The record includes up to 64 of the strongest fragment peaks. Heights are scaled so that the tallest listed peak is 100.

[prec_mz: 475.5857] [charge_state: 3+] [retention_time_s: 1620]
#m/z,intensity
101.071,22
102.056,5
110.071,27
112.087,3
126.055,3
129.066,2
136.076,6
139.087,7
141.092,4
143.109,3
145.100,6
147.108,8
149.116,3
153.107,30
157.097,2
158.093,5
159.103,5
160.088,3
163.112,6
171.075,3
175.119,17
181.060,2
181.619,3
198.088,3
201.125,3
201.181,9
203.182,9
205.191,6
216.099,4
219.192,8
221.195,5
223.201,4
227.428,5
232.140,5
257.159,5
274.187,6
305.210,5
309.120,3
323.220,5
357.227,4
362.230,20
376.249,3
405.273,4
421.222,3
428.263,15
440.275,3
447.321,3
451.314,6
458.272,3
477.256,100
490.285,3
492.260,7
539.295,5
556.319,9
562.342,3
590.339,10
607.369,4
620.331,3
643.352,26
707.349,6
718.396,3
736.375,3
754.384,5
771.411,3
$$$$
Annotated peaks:
ion	m/z
y1 +R	175.119
y2 +V	274.187
y3 +M[Oxidation]	421.222
y4 +A	492.260
y6 +SQ	707.349
b1 +[iTRAQ8plex]-G	362.230
b2 +D	477.256
b3 +L	590.339
b4 +Q	718.396
y1-NH3	158.093
y2-NH3	257.159
y4-CH4SO	428.263
y5-CH4SO	556.319
y6-CH4SO	643.352
y7-CH4SO	771.411
a3	562.342
imm. Q	101.071
imm. R-NH3	112.087
whole tag	305.210
Top hit: [iTRAQ8plex]-GDLQSQAM[Oxidation]VR
How sure: high
Modifications: an iTRAQ 8-plex tag on the N-terminus and oxidation on M8
Theoretical neutral mass: 1423.7396 Da
Matched intensity: 52%
Cleavages seen: 8 of 9
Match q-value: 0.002
Protein match: Collagen alpha-1(XIV) chain (COL14A1, A0A452FPV4)
Species: Capra hircus
Order not shown by the fragments: S5-Q6

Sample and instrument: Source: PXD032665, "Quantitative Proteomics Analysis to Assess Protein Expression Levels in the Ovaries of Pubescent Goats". Source organism: Capra hircus. Experimental condition: strain: Anhui white goat; material: ovary; itraq mix: prepubertal and pubertal ovaries. The protease here was trypsin. For these measurements the instrument was Q Exactive HF.